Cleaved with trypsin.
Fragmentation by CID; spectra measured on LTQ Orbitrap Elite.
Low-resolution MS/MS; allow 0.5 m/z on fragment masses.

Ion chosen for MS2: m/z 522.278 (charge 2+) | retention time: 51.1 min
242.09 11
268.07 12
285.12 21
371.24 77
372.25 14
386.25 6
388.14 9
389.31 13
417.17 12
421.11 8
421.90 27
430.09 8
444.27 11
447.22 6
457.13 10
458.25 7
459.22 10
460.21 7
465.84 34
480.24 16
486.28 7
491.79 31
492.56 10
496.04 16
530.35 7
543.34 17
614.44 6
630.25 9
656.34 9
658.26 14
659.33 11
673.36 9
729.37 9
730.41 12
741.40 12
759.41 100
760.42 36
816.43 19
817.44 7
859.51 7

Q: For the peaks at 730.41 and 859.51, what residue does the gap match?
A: The separation is 129.10, consistent with glutamate (E) at residue mass 129.04.

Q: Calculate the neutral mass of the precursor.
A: 1042.541 Da, which is the difference m/z − 1.00728 multiplied by 2.

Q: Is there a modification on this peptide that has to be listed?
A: Modifications to report: none.

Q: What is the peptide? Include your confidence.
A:
  LAEAEAAVNR	high

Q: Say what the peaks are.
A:
371.24,y_3-NH3
372.25,y_3-NH3 iso1
388.14,y_3
459.22,y_4
465.84,y_9++
486.28,a_5
530.35,y_5
656.34,b_7
730.41,y_7
859.51,y_8

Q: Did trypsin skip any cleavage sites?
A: Zero.

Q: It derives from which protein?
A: Adenine/guanine permease AZG2 (CFC21_056718, A0A9R1KBG6, Triticum aestivum), residues 10 to 19; number of other genes with the same peptide: 1.